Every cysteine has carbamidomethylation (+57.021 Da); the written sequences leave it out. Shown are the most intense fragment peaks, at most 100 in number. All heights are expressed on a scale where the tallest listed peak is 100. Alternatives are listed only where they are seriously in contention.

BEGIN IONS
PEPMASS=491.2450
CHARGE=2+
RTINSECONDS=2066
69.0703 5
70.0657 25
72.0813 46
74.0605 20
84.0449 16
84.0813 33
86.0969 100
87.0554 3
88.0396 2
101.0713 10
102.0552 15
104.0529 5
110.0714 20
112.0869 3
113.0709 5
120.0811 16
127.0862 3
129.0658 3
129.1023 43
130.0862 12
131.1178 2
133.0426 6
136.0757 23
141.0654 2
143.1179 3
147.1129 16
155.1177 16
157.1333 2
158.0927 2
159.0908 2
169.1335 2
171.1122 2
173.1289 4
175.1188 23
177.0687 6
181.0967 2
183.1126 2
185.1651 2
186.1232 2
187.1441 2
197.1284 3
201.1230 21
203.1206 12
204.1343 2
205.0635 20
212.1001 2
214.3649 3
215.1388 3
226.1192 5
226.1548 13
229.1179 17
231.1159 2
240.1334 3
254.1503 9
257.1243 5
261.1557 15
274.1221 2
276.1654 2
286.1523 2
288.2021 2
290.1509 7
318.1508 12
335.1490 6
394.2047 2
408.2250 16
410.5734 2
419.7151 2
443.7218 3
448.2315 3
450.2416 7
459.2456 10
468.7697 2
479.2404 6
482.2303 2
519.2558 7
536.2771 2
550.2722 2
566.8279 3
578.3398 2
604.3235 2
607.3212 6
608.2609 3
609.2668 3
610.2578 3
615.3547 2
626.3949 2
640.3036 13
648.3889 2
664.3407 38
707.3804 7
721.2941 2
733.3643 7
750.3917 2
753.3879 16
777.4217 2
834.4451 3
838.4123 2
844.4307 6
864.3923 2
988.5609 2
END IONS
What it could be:
1) M(+15.99)GIGAQFGGK [99%]
Molecular formula: C42H68N12O13S
Calculated mass: 980.4750 Da
Precursor mass error: +0.5 ppm
Matched intensity: 48%
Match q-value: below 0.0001
Residues whose order the peaks leave open: none
Interpreted peaks: 147.11: y1 | 204.13: y2 | 261.16: y3 | 408.23: y4 | 536.28: y5 | 607.32: y6 | 664.34: y7 | 777.42: y8 | 834.45: y9 | 205.06: b2 | 318.15: b3 | 129.10: y1-18 | 130.09: y1-17 | 186.12: y2-18 | 519.26: y5-17 | 141.07: b2-64 | 254.15: b3-64 | 177.07: a2 | 290.15: a3 | 459.25: p-64^2 | 257.12: int(GAQ) | 84.04: immonium Q-17 | 84.08: immonium K-17 | 86.10: immonium L/I | 101.07: immonium Q | 104.05: immonium M | 120.08: immonium F

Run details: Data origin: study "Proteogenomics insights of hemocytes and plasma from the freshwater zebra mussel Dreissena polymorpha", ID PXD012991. The sample material stems from Dreissena polymorpha. Protease used: trypsin. The measurements were made on Q Exactive.